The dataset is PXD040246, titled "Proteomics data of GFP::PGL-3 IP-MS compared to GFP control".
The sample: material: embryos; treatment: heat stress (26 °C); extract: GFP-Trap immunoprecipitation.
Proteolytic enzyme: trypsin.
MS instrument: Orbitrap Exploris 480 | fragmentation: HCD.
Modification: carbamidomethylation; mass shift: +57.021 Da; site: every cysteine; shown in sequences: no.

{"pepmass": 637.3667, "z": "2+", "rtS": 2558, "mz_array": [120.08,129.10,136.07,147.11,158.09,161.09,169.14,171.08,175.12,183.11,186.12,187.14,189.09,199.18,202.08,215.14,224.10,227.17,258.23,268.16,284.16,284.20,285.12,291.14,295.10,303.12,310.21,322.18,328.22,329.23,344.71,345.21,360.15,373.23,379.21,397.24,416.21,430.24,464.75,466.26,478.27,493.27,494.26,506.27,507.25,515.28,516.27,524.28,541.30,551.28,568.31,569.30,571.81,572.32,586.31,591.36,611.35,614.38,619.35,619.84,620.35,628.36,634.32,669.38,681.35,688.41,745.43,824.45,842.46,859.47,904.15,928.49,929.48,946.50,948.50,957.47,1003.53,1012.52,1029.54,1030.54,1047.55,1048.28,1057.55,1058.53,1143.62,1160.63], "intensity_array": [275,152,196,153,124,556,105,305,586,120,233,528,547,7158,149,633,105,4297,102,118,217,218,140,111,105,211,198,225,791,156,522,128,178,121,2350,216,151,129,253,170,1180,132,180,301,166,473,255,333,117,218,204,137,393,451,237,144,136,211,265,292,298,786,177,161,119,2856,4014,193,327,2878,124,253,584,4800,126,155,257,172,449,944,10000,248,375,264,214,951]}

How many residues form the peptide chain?
Residue count: 12.

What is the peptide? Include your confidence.
ILTSNGPIVGFR
Certainty: 99%
Alternatives: none in contention

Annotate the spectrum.
y1 175.12; y2 322.18; y3 379.21; y4 478.27; y5 591.36; y6 688.41; y6 2+ 344.71; y7 745.43; y8 859.47; y8 2+ 430.24; y9 946.50; y10 1047.55; y10 2+ 524.28; y11 1160.63; b2 227.17; b3 328.22; b6 586.31; y1-NH3 158.09; y9-H2O 928.49; y9-NH3 929.48; y9-H2O 2+ 464.75; y10-H2O 1029.54; y10-H2O 2+ 515.28; y11-NH3 1143.62; y11-H2O 2+ 571.81; b3-H2O 310.21; b4-H2O 397.24; b6-H2O 568.31; a2 199.18; precursor-H2O 2+ 628.36; internal-TS-CO 161.09; internal-TS-H2O 171.08; internal-LT-CO 187.14; internal-TS 189.09; internal-SN 202.08; internal-LT 215.14; internal-GPI 268.16; internal-TSNG 360.15; F immonium 120.08; y11-H2O 2+ M+1 572.32

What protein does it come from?
FHA domain-containing protein (edc-4, A0A8S4QCB9), residues 74 to 85.

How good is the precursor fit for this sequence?
By calculation the m/z is 637.3668, which means an error of -0.1 ppm.

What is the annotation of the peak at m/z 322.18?
m/z 322.18 represents y2, namely the last 2 residues (FR), charge 1+.

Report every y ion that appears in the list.
y1, y2, y3, y4, y5, y6, y7, y8, y9, y10 and y11.